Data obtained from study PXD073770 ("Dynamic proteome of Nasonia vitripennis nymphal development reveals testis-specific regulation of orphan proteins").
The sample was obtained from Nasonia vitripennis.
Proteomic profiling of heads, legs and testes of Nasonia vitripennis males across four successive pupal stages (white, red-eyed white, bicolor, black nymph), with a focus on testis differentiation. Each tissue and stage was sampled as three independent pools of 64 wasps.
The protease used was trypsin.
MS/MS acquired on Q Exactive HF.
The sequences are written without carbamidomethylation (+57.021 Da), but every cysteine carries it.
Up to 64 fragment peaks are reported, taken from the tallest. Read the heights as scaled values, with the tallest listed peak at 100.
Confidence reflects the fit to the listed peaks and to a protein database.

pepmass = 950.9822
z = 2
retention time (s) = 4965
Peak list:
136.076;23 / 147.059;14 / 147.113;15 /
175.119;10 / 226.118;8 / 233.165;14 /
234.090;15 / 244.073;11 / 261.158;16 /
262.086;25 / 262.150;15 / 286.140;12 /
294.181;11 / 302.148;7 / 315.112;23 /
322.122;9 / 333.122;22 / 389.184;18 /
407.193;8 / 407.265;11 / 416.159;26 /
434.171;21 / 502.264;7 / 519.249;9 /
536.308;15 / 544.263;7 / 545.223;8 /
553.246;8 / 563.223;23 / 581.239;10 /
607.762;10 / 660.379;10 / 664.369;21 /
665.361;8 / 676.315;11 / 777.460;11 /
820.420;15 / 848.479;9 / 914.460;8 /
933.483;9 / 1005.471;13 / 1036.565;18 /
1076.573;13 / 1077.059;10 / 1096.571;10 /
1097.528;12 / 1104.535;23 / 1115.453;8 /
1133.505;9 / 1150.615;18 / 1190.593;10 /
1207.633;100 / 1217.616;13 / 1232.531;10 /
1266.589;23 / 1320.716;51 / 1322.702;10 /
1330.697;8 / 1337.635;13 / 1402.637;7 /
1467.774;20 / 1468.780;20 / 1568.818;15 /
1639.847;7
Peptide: GM[Oxidation]QLQTHPNVDKELFK (0.90)
Modified residues: oxidation on M2
Formula: C83H133N23O26S
Calculated monoisotopic mass: 1899.9513 Da
Precursor error: -0.8 ppm
Explained intensity: 10%
Cleavages seen: 5 of 15
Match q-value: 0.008
From protein: Coatomer subunit delta (A0A7M7G9J5)
Organism: Nasonia vitripennis
Precursor neutral mass: 1899.950 Da
Ion assignments:
ion	m/z
y1	147.113
y2	294.181
y3	407.265
y4	536.308
b3	333.122
b3-H2O	315.112